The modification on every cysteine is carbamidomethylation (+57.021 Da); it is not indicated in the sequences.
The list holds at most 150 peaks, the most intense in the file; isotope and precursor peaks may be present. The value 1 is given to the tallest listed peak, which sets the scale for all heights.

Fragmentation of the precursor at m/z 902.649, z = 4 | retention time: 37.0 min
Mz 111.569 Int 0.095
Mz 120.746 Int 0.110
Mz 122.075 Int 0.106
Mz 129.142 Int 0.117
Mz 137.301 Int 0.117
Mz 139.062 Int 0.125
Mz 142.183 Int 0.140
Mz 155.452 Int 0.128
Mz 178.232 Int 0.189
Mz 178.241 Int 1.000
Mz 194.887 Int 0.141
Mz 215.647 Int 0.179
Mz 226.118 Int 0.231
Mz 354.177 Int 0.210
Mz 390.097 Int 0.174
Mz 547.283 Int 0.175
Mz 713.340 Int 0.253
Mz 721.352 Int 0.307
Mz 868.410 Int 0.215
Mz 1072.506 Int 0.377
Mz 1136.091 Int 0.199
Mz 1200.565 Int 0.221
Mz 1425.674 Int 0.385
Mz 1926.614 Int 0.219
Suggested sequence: ALMDEEDMDDVVDADEYLIPQQGFFSSPSTSR
Estimated probability: 60%
Annotated peaks:
547.283  y5
721.352  y7
868.410  y8
1072.506  y10
1200.565  y11
1425.674  y13
713.340  y13²⁺
354.177  internal-PQQ

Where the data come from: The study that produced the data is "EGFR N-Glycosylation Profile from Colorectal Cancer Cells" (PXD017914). The sample originates from Homo sapiens. Digestion enzyme: trypsin. The spectra come from Orbitrap Fusion, and fragmentation was by HCD.